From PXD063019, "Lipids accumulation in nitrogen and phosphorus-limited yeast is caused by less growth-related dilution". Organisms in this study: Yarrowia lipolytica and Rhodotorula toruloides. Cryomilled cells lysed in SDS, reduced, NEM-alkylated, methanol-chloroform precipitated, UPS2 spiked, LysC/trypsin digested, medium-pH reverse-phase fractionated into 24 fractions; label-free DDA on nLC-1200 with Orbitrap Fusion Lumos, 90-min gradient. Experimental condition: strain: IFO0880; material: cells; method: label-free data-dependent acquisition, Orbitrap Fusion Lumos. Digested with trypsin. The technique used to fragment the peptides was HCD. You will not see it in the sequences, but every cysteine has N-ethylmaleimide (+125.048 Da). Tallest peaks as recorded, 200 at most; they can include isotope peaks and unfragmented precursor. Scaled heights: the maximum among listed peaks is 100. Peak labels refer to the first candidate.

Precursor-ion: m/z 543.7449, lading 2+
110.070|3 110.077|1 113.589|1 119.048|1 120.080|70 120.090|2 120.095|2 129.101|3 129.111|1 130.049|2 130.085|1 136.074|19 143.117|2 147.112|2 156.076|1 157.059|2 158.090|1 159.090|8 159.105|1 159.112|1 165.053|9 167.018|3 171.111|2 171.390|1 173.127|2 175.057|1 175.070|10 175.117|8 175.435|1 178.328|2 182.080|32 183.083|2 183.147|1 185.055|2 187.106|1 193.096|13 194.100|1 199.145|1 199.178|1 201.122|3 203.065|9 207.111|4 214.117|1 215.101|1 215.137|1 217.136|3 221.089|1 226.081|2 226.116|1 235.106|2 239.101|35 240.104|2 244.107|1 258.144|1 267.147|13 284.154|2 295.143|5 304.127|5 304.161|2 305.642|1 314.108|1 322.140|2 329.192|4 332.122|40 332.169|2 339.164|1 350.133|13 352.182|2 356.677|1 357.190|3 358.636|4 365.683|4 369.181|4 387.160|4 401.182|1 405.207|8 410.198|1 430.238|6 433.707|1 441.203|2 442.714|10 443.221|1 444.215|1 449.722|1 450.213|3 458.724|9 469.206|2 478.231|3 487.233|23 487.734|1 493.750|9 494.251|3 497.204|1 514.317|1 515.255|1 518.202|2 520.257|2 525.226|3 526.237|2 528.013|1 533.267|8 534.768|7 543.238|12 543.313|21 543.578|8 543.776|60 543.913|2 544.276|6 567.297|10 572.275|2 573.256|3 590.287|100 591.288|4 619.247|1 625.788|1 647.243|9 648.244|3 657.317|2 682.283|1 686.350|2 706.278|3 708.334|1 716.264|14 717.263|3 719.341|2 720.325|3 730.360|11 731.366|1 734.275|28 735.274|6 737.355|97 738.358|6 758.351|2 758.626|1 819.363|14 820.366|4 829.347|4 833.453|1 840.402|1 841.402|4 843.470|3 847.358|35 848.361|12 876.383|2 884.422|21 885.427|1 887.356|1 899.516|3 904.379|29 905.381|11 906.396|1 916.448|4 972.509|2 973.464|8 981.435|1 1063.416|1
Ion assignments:
m/z 175.117: y1 +R
m/z 304.161: y2 +E
m/z 405.207: y3 +T
m/z 533.267: y4 +Q
m/z 590.287: y5 +G
m/z 737.355: y6 +F
m/z 369.181: y6 2+
m/z 884.422: y7 +F
m/z 442.714: y7 2+
m/z 203.065: b2 +DS
m/z 350.133: b3 +F
m/z 497.204: b4 +F
m/z 682.283: b6 +GQ
m/z 158.090: y1-NH3
m/z 515.255: y4-H2O
m/z 572.275: y5-H2O
m/z 573.256: y5-NH3
m/z 719.341: y6-H2O
m/z 720.325: y6-NH3
m/z 433.707: y7-H2O 2+
m/z 185.055: b2-H2O
m/z 332.122: b3-H2O
m/z 175.070: a2
m/z 322.140: a3
m/z 469.206: a4
m/z 207.111: int. SF-CO
m/z 235.106: int. SF
m/z 267.147: int. FF-CO
m/z 295.143: int. FF
m/z 120.080: F immonium
m/z 129.111: R immonium
m/z 591.288: y5 isotope
m/z 738.358: y6 isotope
m/z 885.427: y7 isotope
Ranking:
- DSFFGQTER: 0.99
PTMs: none
Theoretical neutral mass: 1085.4778 Da
Bonds covered: 7 of 8